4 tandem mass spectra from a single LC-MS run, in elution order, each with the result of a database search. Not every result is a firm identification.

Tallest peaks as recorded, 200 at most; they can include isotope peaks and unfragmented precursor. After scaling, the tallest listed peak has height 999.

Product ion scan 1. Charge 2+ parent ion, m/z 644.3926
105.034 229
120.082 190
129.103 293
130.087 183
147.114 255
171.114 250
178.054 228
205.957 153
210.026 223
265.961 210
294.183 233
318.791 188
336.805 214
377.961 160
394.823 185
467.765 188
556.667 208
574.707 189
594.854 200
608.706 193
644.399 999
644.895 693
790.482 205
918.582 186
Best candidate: VAAQKQALALFK
How sure: very strong
Elemental formula: C60H102N16O15 | Calculated monoisotopic mass: 1286.7711 Da | Precursor mass error: -0.3 ppm | Order not fixed by the main ion series: V1-A2, A3-Q4, Q6-L10
Peak identities: [(120.082, "imm. F"), (129.103, "y1-H2O"), (130.087, "y1-NH3"), (147.114, "y1"), (171.114, "b2"), (294.183, "y2"), (644.399, "p++"), (644.895, "p++ isotope"), (790.482, "y7"), (918.582, "y8")]

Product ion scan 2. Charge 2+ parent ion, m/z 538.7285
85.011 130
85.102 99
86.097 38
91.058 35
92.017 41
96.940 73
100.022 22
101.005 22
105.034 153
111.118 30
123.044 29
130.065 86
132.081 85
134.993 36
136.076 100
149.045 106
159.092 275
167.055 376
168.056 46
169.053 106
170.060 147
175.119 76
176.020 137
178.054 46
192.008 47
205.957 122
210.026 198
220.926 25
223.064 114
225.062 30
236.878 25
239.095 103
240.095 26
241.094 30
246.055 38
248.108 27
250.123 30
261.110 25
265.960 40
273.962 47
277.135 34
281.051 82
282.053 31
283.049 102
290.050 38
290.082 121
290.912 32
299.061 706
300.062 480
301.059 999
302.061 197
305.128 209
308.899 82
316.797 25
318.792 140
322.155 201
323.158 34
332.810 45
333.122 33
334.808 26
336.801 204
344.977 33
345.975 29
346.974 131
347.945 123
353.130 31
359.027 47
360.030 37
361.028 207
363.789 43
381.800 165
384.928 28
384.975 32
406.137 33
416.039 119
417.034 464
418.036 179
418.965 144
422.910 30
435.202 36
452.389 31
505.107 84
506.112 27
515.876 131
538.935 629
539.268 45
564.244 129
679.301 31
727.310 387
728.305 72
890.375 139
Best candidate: WYYEMER
How sure: strong
Elemental formula: C50H65N11O14S | Calculated monoisotopic mass: 1075.4433 Da | Precursor mass error: -0.8 ppm | Order not fixed by the main ion series: M5-E6
Peak identities: [(136.076, "imm. Y"), (159.092, "imm. W"), (175.119, "y1"), (322.155, "a2"), (323.158, "a2 isotope"), (435.202, "y3"), (564.244, "y4"), (727.310, "y5"), (890.375, "y6")]

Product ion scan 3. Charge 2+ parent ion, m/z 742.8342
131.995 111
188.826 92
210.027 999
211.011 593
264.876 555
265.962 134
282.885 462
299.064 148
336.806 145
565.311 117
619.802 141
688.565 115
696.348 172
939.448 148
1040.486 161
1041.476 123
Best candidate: MDPTTNEMGSVFR
How sure: strong
Elemental formula: C61H97N17O22S2 | Calculated monoisotopic mass: 1483.6435 Da | Precursor mass error: +6.9 ppm | Order not fixed by the main ion series: M1-D2, P3-T4, N6-E7, G9-R13
Peak identities: [(565.311, "y5"), (619.802, "y11++"), (696.348, "y6"), (939.448, "y8"), (1040.486, "y9")]

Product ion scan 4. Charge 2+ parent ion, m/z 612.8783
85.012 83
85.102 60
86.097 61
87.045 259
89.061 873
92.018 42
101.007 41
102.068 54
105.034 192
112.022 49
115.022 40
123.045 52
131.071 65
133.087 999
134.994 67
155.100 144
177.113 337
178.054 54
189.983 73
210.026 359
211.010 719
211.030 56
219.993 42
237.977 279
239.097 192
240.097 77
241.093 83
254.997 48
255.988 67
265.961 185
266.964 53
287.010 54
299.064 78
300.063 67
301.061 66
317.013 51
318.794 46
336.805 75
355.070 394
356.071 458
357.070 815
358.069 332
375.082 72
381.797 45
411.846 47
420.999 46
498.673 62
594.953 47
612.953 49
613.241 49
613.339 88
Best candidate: no peptide assigned

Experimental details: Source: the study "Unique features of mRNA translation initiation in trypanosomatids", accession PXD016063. Species in the dataset: Leishmania tarentolae and Trypanosoma cruzi strain CL Brener. The study determines the cryo-EM structure of the 43S pre-initiation complex from Trypanosoma cruzi and compares features with mammals. Mass spectrometry identified the protein composition of purified initiation complexes, including a kinetoplastid-specific DDX60-like helicase. The enzyme used for digestion was trypsin. Mass spectrometer: Q Exactive.